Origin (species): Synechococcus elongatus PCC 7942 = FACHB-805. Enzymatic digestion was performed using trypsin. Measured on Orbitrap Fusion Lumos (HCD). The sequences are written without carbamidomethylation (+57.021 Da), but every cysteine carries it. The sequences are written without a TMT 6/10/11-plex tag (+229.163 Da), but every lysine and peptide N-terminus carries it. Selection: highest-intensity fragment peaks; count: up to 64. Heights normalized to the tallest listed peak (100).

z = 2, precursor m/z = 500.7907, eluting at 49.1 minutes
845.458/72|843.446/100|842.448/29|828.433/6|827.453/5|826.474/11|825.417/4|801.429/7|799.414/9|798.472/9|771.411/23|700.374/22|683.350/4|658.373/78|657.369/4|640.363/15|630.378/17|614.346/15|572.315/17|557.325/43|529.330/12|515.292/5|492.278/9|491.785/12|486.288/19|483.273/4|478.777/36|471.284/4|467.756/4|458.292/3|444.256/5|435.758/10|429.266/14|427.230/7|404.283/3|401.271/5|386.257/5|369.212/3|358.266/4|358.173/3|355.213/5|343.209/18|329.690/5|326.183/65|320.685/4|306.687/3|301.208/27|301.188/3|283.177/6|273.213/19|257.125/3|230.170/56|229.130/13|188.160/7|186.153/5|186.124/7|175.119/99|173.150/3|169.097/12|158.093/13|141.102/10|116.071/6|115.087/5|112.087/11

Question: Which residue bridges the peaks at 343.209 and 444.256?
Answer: The difference is 101.047, which corresponds to threonine (T), residue mass 101.048.

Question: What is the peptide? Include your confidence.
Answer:
- AQGATPAR: confident, 99%

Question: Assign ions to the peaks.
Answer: 112.09 = R-NH3 immonium, 141.10 = internal-PA-CO, 158.09 = y1-NH3, 169.10 = internal-PA, 175.12 = y1, 229.13 = y2-NH3, 230.17 = tag ion, 257.13 = internal-QGA, 273.21 = a1, 301.21 = b1, 326.18 = y3-NH3, 343.21 = y3, 358.17 = internal-QGAT, 401.27 = a2, 427.23 = y4-NH3, 429.27 = b2, 444.26 = y4, 458.29 = a3, 486.29 = b3, 491.79 = prec-H2O 2+, 492.28 = prec-NH3 2+, 515.29 = y5, 529.33 = a4, 557.33 = b4, 572.32 = y6, 630.38 = a5, 640.36 = b5-H2O, 658.37 = b5, 683.35 = y7-NH3, 700.37 = y7